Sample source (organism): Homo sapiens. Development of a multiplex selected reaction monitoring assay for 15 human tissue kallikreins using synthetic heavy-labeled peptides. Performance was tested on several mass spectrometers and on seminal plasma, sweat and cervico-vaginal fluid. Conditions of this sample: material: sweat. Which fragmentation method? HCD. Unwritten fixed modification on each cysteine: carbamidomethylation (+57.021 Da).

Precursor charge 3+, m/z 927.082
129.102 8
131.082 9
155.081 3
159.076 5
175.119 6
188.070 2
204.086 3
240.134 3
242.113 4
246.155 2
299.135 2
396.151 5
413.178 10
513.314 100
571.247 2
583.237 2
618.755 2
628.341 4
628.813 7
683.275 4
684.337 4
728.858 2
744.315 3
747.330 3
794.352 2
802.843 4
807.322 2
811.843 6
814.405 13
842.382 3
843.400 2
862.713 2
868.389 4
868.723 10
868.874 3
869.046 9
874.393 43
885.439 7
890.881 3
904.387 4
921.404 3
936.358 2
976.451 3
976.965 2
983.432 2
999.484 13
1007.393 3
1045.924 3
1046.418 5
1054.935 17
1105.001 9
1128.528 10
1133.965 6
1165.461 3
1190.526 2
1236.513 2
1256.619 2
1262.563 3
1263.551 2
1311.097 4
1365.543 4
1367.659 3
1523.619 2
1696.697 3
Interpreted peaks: 175.12 y1 | 246.16 y2 | 513.31 y5 | 628.34 y6 | 814.41 y8 | 885.44 y9 | 999.48 y10 | 1128.53 y11 | 1256.62 y12 | 628.81 y12²⁺ | 728.86 y14²⁺ | 843.40 y17²⁺ | 976.45 y19²⁺ | 1105.00 y21²⁺ | 1190.53 y23²⁺ | 1262.56 y25²⁺ | 1311.10 y26²⁺ | 874.39 y26³⁺ | 159.08 b2 | 571.25 b7 | 1165.46 b12 | 583.24 b12²⁺ | 1523.62 b16 | 890.88 b18²⁺ | 1133.97 b23²⁺ | 1367.66 y13-H2O | 684.34 y13-H2O²⁺ | 131.08 a2 | 921.40 precursor-NH3³⁺ | 155.08 int(PG) | 242.11 int(PGS) | 299.14 int(PGSG) | 413.18 int(PGSGN)
Proposed peptide: SAPGSGNPCHEASAAQ[Deamidated]KENAGEDPGLAR
Certainty: almost certain
Next best: -
Mods: deamidation on Q16
Elemental formula: C111H175N37O45S
Matched intensity: 70%
Cleavages seen: 17 of 27
Observed mass: 2778.224 Da